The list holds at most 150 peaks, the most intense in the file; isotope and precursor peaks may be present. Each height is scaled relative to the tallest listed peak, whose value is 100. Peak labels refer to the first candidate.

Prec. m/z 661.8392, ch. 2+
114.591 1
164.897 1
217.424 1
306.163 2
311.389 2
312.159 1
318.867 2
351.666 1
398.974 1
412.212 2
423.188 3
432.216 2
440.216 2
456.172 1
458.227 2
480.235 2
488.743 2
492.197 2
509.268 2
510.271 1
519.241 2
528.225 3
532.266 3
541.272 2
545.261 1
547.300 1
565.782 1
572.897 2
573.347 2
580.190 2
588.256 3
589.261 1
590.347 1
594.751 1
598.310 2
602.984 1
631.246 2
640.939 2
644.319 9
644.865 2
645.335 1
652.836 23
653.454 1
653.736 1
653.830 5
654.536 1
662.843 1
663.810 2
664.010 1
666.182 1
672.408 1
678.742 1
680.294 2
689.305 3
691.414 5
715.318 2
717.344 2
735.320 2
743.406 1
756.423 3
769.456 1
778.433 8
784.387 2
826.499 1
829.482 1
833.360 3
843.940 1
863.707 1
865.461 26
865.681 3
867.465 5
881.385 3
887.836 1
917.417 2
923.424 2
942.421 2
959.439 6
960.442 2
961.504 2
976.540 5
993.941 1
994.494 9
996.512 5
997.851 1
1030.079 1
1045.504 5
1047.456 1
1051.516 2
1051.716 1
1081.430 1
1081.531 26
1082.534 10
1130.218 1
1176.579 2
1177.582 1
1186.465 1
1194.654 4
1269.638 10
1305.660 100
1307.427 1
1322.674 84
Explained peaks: {"590.347": "y5", "778.433": "y7", "865.461": "y8", "994.494": "y9", "1081.531": "y10", "541.272": "y10(2+)", "458.227": "b4", "545.261": "b5", "1176.579": "b11", "488.743": "y9-H2O(2+)", "532.266": "y10-H2O(2+)", "312.159": "b3-NH3", "440.216": "b4-H2O", "528.225": "b5-NH3", "715.318": "b7-H2O", "959.439": "b9-NH3", "652.836": "precursor-H2O(2+)", "1322.674": "precursor", "960.442": "b9-NH3 13C", "1082.534": "y10 13C", "1177.582": "b11 13C"}
Best hit: QLSESSTKDSLK (prob. 0.99)
Molecular formula: C54H95N15O23 | Precursor mass error: -6.6 ppm | Bond coverage: 6 of 11 | Organism: Homo sapiens | Order not shown by the fragments: Q1-L2, S6-T7, K8-L11

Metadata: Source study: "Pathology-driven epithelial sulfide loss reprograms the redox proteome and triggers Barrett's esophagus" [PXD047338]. Material from Homo sapiens was analysed. Conditions of this sample: material: esophageal biopsy. Proteolysis: trypsin. Acquisition was done on timsTOF Pro 2.